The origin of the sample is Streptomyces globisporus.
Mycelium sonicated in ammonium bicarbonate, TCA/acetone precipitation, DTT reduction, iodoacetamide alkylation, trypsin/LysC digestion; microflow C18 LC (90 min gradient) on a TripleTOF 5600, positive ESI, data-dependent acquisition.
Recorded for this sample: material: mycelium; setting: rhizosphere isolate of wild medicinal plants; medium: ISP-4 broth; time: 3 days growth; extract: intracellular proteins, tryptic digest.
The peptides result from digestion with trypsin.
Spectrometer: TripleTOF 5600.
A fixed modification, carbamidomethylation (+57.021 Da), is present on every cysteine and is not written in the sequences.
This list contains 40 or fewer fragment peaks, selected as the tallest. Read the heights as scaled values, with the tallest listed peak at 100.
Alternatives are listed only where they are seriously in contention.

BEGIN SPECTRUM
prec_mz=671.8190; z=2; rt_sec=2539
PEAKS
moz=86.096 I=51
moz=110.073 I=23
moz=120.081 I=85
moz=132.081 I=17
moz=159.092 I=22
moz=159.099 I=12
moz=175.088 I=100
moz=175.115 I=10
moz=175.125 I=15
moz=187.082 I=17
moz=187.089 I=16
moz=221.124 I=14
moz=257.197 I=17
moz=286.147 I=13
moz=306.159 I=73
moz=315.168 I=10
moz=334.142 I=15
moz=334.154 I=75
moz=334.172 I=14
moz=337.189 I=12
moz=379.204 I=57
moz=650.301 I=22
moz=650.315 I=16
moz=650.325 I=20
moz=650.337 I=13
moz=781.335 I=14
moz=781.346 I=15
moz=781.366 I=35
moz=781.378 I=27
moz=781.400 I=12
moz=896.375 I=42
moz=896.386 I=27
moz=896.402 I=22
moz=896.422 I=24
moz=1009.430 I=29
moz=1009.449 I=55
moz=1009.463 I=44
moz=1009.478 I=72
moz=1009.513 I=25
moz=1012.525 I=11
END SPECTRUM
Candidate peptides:
1. FWLDMGVDGFR	99%
Elemental formula: C63H87N15O16S; Bonds covered: 5 of 10; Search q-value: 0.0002; Order not fixed by the main ion series: F1-W2, G6-D8, G9-R11
Peaks accounted for:
120.081  imm(F)
334.154  b2+
306.159  a2+
1009.478  y9+
379.204  y3+
86.096  imm(L/I)
781.366  y7+
896.386  y8+
159.092  imm(W)
650.325  y6+